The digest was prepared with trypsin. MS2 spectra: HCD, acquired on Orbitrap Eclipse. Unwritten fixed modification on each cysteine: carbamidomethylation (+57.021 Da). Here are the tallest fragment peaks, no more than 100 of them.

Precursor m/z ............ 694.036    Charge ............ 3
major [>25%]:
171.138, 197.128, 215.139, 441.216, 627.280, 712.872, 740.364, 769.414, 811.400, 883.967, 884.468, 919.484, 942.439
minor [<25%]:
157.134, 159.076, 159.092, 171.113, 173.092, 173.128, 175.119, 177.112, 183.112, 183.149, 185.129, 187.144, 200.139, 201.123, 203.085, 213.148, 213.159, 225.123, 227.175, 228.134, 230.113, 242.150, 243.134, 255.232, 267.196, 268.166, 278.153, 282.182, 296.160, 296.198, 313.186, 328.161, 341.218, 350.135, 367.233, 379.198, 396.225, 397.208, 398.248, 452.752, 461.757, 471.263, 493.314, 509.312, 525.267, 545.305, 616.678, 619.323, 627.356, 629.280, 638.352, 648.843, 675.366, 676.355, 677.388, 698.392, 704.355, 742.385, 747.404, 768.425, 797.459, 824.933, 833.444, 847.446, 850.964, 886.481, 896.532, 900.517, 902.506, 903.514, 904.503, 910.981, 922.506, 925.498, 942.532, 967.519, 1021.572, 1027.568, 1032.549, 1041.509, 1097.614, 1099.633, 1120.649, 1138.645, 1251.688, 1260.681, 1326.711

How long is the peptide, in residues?
Residue count: 18.

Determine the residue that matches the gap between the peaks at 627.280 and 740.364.
The two peaks differ by 113.084; this matches leucine or isoleucine (L/I), residue mass 113.084.

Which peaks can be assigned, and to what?
157.134,int(LA-CO)
171.113,int(LG)
173.092,int(AT)
185.129,int(LA)
203.085,int(MA)
215.139,a2+
225.123,b2-H2O+
230.113,int(TQ)
242.150,int(QI)
243.134,b2+
278.153,y2+
296.160,b3-H2O+
350.135,int(GEY)
397.208,b4-H2O+
398.248,int(IQR)
441.216,y3+
461.757,b8-H2O++
525.267,b5-H2O+
627.280,y5+
638.352,b6-H2O+
648.843,y11++
704.355,y12-NH3++
712.872,y12++
740.364,y6+
747.404,b14-NH3++
769.414,y13++
811.400,y7+
824.933,y14-NH3++
833.444,y14++
883.967,y15++
884.468,y15++ 13C
919.484,y16++
922.506,b8-H2O+
942.439,y8+
967.519,y17-NH3++
1021.572,b9-H2O+
1041.509,y9+
1120.649,b10-H2O+
1251.688,b11-H2O+

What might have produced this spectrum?
ELATQIQRVVMALGEYMK, confident